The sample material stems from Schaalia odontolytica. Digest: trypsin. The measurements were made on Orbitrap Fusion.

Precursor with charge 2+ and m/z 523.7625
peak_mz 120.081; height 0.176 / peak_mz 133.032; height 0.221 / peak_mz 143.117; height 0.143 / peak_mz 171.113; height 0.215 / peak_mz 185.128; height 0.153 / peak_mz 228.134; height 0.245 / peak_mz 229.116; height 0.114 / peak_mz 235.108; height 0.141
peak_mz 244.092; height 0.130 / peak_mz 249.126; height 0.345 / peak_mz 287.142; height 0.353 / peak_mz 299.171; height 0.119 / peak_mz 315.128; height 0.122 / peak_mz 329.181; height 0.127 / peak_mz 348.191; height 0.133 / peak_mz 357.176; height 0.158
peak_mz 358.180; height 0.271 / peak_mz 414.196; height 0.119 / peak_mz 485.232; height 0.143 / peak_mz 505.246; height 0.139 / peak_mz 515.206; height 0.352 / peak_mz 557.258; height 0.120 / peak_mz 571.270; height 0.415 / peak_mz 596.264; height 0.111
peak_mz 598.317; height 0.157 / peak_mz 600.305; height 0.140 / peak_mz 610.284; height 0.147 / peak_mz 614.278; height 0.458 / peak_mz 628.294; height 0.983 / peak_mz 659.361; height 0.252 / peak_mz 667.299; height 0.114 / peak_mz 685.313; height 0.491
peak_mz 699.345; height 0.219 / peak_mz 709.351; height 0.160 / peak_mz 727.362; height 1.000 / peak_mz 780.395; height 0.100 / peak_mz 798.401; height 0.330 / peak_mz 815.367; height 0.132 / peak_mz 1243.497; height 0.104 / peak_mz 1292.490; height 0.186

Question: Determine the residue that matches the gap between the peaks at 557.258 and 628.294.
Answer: The gap amounts to 71.036; the matching residue is alanine (A) at residue mass 71.037.

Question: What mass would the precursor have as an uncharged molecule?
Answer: Evaluating 2 × (m/z − 1.00728) gives 1045.510 Da.

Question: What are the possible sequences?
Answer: IAEDAGAVAVM
Reliability: 0.99

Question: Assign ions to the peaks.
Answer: b2 (185.128) | int(GAV) (228.134) | int(DAG) (244.092) | y2 (249.126) | int(AGAV) (299.171) | int(DAGA) (315.128) | b6 (557.258) | b7-H2O (610.284) | b7 (628.294) | b8-H2O (709.351) | b8 (727.362) | b9-H2O (780.395) | b9 (798.401)

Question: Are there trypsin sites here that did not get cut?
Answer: None.

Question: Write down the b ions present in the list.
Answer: b2, b6, b7, b8 and b9.

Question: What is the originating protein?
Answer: Pyridoxal 5'-phosphate synthase subunit PdxS (pdxS, A0A6N2TR99), residues 39 to 49.

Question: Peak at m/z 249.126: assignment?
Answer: m/z 249.126 is assigned as y2, that is, the last 2 residues (VM), charge 1+.